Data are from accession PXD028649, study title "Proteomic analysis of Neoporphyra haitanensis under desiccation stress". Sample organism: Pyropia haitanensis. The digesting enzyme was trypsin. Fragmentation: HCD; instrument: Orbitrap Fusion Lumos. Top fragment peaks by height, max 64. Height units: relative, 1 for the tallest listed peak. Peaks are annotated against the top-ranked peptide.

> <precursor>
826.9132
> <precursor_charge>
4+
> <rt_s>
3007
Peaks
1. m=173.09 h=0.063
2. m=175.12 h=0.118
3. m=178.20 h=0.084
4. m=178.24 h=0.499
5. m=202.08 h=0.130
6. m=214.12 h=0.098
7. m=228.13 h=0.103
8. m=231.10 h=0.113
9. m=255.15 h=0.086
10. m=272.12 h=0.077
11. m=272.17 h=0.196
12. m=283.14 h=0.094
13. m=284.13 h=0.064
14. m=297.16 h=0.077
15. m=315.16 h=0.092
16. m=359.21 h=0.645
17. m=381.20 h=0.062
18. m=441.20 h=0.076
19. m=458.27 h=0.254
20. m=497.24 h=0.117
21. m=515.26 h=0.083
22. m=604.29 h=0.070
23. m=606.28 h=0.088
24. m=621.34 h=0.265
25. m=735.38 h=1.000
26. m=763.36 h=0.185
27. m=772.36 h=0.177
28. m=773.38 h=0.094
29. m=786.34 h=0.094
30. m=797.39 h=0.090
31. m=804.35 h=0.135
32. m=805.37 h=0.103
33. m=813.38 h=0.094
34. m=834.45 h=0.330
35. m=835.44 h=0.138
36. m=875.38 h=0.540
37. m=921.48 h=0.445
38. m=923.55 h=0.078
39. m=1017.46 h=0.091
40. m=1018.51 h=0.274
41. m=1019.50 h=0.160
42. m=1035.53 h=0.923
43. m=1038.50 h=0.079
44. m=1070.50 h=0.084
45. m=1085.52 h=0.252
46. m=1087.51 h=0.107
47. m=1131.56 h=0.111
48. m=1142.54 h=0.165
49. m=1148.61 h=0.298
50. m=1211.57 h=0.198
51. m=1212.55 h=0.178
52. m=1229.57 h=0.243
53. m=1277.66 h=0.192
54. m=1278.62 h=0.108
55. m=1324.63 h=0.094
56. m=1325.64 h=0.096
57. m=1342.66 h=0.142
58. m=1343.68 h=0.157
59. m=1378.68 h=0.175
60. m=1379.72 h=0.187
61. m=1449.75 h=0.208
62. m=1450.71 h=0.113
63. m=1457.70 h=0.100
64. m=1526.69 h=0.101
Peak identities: 173.09 internal AT, 175.12 y(1), 202.08 internal NS, 214.12 internal VN, 228.13 internal LN, 231.10 internal TE, 255.15 y(2)-NH3, 272.17 y(2), 359.21 y(3), 441.20 internal MTHA, 458.27 y(4), 606.28 b(12)-H2O^2, 621.34 y(5), 735.38 y(6), 763.36 b(15)-H2O^2, 772.36 b(15)^2, 804.35 b(7), 834.45 y(7), 875.38 b(8), 921.48 y(8), 1018.51 y(9)-NH3, 1035.53 y(9), 1070.50 b(22)-NH3^2, 1085.52 b(10), 1142.54 b(11), 1148.61 y(10), 1211.57 b(12)-H2O, 1229.57 b(12), 1277.66 y(11), 1324.63 b(13)-H2O, 1325.64 b(13)-H2O 13C, 1342.66 b(13), 1449.75 y(13), 1526.69 b(15)-NH3
Ranked matches:
* AAEYMTHAPLGSLNSVGGVATEINSVNYVSPR - confident
Modified residues: none | Formula: C143H226N40O48S | Calculated monoisotopic mass: 3303.6194 Da | Mass error: +1.3 ppm | Matched intensity: 70% | Backbone bonds with an ion: 19 of 31 | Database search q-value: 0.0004 | Neutral mass: 3303.624 Da | Residues the ladder does not order: A1-H7, P9-L10, N14-S15, V16-V19, A20-T21